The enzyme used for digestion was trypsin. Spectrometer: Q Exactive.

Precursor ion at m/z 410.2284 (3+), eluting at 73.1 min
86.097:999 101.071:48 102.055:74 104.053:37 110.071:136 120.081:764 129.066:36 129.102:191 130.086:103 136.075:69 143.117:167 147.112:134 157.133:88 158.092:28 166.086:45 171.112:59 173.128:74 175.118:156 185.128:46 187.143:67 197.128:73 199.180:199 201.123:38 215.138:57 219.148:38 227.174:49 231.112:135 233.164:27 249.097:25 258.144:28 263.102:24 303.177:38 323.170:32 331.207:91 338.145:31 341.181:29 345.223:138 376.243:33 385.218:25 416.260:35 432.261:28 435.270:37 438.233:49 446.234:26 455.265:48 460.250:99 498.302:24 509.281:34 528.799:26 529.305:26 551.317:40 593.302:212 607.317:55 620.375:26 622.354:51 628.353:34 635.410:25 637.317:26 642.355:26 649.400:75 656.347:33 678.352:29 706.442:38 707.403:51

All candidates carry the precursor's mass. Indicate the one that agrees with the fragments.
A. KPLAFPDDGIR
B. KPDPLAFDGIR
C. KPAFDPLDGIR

B
Matched b and y fragment ions: 4 for A, 10 for B and 5 for C.

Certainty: very high
Peak annotations: 175.118: y1; 345.223: y3; 460.250: y4; 607.317: y5; 678.352: y6; 341.181: b3; 438.233: b4; 551.317: b5; 622.354: b6; 385.218: b7++; 158.092: y1-NH3; 323.170: b3-H2O; 143.117: internal GI-CO; 157.133: internal LA-CO; 171.112: internal GI; 185.128: internal LA; 263.102: internal FD; 86.097: L/I immonium; 120.081: F immonium